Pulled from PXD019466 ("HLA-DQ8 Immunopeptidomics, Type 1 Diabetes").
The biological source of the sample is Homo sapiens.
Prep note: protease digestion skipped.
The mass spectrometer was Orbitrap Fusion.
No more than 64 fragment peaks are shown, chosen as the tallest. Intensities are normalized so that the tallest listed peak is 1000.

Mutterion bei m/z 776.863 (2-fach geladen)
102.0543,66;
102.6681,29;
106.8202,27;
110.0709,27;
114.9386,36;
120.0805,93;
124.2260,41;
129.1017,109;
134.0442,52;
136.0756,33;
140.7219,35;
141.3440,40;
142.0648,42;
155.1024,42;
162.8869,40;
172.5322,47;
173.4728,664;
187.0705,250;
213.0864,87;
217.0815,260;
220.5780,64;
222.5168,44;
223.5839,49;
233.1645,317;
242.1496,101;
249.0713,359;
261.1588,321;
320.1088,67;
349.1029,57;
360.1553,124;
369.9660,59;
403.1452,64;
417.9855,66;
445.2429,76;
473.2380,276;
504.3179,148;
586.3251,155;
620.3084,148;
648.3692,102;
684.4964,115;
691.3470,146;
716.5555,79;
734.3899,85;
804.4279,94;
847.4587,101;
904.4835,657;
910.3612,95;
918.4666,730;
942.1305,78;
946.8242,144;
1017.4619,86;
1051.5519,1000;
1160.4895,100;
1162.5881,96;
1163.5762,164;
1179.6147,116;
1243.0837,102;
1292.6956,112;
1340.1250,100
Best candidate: IPDFIFANVSEADD (near certain)
Mods: none
Monoisotopic mass: 1551.7093 Da
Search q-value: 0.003
Protein match: C-X-C chemokine receptor type 4 (CXCR4, P61073)
Species: Homo sapiens
Measured neutral mass: 1551.711 Da
Peak assignments: E immonium at 102.0543; F immonium at 120.0805; y1 at 134.0442; y2 at 249.0713; y3 at 320.1088; internal-PDF at 360.1553; internal-SEAD at 403.1452; a4 at 445.2429; b4 at 473.2380; b5 at 586.3251; internal-PDFIF at 620.3084; internal-PDFIFA at 691.3470; b7 at 804.4279; b8 at 918.4666